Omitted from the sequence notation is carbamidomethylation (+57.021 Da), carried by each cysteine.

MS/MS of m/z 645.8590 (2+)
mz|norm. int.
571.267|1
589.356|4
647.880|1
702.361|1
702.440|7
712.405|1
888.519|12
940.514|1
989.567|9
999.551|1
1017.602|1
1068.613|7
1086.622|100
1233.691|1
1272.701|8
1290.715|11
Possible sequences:
- GFPTWLK[+86.0368]LDK	0.85
Molecular formula: C63H95N13O16
Monoisotopic mass: 1289.7020 Da
Intensity explained: 93%
Bond coverage: 6 of 9
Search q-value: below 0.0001
Taxon: Mus musculus
Residues whose order the peaks leave open: K7-K10
Assigned peaks: 589.356 (y4), 702.440 (y5), 888.519 (y6), 989.567 (y7), 1086.622 (y8), 1233.691 (y9), 702.361 (b6), 1068.613 (y8-H2O), 571.267 (b5-H2O), 1290.715 (precursor), 712.405 (internal-PTWLK[+86.0368])

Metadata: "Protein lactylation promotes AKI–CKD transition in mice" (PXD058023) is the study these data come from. Organism: Mus musculus. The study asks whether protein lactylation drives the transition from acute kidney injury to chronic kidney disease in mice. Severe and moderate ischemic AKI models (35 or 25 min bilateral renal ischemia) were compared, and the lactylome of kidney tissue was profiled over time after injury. Digested with trypsin. MS/MS acquired on timsTOF Pro. The software merged each recognised isotope cluster into one peak at charge 1.